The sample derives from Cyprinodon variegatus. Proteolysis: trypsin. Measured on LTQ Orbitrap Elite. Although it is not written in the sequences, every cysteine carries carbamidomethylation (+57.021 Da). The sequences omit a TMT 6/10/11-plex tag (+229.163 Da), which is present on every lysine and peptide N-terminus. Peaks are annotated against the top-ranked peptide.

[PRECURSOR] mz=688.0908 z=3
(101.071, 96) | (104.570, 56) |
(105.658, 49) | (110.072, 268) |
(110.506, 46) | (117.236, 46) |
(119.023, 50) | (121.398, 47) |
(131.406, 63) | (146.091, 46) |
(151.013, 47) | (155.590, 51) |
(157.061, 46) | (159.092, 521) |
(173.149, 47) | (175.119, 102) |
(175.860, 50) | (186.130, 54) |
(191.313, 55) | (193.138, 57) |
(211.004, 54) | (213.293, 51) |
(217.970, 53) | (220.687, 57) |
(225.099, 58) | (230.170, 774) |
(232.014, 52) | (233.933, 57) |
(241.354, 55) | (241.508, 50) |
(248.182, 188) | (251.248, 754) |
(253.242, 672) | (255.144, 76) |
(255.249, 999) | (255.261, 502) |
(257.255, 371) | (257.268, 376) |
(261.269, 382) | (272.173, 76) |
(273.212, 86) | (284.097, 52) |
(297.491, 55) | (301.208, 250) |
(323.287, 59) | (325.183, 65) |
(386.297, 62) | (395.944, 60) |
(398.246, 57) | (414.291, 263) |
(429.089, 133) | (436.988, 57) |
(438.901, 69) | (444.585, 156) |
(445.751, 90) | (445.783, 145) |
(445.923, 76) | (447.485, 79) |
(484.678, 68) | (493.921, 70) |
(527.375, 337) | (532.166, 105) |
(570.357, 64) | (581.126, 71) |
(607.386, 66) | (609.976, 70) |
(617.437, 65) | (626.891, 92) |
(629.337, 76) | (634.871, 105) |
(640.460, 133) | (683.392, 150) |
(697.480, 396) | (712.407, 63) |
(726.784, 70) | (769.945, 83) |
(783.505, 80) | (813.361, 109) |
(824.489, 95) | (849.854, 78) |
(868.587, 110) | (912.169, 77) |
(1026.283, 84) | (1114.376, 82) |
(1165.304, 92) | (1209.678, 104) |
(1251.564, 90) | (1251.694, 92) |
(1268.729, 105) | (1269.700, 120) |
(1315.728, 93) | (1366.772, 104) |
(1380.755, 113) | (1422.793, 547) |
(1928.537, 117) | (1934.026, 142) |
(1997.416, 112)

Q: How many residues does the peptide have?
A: It contains 17 residues.

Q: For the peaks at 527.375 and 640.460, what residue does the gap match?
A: That is a gap of 113.085, so it matches leucine or isoleucine (L/I) (residue mass 113.084).

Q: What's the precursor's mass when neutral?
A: Evaluating 3 × (m/z − 1.00728) gives 2061.251 Da.

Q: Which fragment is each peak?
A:
101.071: immonium Q
175.119: y(1)
230.170: whole tag
255.144: y(2)-NH3
272.173: y(2)
273.212: a(1)
301.208: b(1)
386.297: a(2)
414.291: b(2)
527.375: b(3)
629.337: y(6)
634.871: y(11)(2+)
640.460: b(4)
683.392: y(12)(2+)
697.480: b(5)
1251.694: y(11)-NH3
1268.729: y(11)
1422.793: y(13)

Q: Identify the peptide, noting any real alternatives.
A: AILLGPPGAGKGTQAPR (prob. 99%)

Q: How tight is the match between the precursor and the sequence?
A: By calculation the m/z is 688.0894, which means an error of +2.0 ppm.

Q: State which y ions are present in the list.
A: y1, y2, y6, y11, y12 and y13.

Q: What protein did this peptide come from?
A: Adenylate kinase 2, mitochondrial (AK2, A0A3Q2DCP3), residues 20 to 36.